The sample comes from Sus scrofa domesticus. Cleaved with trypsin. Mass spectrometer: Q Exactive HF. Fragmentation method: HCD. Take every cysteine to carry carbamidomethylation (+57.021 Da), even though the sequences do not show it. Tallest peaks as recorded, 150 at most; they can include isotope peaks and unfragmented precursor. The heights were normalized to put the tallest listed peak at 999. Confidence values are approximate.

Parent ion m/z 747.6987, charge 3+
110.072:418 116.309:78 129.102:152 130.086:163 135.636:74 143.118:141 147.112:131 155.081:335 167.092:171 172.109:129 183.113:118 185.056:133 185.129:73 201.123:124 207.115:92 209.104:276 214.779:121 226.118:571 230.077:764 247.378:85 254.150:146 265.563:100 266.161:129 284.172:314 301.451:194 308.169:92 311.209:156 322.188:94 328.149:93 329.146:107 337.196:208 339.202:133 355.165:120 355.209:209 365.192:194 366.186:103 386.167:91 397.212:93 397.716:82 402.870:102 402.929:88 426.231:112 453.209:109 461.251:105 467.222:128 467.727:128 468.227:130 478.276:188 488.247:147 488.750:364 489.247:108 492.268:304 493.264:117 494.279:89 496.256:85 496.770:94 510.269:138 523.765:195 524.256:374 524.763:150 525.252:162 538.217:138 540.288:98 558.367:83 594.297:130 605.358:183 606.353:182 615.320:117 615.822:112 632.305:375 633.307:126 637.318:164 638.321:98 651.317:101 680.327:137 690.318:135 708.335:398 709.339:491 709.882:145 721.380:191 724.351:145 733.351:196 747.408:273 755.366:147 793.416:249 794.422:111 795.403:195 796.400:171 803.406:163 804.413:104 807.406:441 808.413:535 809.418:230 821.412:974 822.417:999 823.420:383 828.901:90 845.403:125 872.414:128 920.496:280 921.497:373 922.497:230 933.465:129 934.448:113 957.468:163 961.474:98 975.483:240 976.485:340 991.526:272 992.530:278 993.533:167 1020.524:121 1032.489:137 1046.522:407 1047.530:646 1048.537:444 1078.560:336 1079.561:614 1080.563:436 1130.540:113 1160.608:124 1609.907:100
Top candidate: NNVGLSFYADKAEVTPEQMK
Reliability: 90%
Competing matches: none in contention
PTMs: none | Molecular formula: C98H153N25O33S | Calculated monoisotopic mass: 2240.0783 Da | Intensity explained: 8% | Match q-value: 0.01 | Measured neutral mass: 2240.074 Da
Peaks accounted for: y1-18 (129.102) | y1-17 (130.086) | y1 (147.112) | y5 (632.305) | y5 13C (633.307) | y6 (733.351) | y13^2+ (755.366) | y14^2+ (828.901) | b16-17^2+ (845.403) | y15^2+ (872.414) | y17^2+ (957.468) | y8 (961.474) | y9 (1032.489) | y10 (1160.608)
Apparently also in the isolation window: AVGHLDDLPGALSALSDLHAHK (3+, m/z 746.39): y2 (284.172) | y3 (355.209) | b4 (365.192) | b5 (478.276) | y4 (492.268) | y7 (807.406) | b8 (821.412) | y8 (920.496) | b10 (975.483) | y9 (991.526) | b11 (1046.522) | y10 (1078.560)